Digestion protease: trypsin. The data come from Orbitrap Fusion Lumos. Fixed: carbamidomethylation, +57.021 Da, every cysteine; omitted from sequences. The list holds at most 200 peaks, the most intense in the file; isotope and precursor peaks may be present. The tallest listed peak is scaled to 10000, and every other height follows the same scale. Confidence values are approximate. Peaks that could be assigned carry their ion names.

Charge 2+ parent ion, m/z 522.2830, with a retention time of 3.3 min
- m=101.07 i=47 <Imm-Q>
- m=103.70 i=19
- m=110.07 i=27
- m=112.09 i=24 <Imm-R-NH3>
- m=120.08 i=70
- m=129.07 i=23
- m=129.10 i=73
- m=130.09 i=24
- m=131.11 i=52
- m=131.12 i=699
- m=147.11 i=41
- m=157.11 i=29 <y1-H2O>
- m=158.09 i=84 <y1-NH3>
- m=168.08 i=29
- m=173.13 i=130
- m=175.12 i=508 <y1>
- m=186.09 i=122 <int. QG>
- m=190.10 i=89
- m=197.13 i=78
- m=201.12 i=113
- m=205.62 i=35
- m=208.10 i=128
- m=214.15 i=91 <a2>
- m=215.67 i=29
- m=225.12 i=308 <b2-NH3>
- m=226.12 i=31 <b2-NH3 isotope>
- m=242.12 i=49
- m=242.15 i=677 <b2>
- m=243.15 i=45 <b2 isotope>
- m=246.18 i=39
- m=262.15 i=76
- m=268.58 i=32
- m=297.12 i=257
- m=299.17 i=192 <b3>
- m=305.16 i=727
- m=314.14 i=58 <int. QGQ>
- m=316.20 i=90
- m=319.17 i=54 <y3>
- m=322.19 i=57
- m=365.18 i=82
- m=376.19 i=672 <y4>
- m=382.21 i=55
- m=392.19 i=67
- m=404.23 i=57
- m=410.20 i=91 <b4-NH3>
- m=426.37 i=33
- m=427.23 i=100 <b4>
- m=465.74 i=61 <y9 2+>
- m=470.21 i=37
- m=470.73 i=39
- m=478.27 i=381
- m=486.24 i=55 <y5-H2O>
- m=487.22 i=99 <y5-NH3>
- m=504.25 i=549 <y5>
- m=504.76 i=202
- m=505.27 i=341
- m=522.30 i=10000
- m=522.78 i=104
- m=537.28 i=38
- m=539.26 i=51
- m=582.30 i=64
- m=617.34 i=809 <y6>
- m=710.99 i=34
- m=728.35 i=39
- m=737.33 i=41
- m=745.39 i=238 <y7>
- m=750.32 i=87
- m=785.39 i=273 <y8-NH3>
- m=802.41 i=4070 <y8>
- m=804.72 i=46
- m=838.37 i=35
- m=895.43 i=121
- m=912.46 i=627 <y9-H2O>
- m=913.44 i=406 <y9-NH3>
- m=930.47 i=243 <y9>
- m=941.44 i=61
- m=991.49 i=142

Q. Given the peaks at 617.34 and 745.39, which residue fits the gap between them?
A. The peaks are 128.05 apart, matching glutamine (Q) with residue mass 128.06.

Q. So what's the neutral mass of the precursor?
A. Evaluating 2 × (m/z − 1.00728) gives 1042.551 Da.

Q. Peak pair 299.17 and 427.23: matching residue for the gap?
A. The residue mass of glutamine (Q) is 128.06, which matches the gap of 128.06.

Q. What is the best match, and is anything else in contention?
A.
- LQGQLQGGSR (0.99)

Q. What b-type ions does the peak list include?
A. b2, b3 and b4.

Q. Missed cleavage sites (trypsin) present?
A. There are none.

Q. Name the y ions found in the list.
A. y1, y3, y4, y5, y6, y7, y8 and y9.

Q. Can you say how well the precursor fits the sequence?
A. That is an error of -0.5 ppm, since the calculated m/z is 522.2833.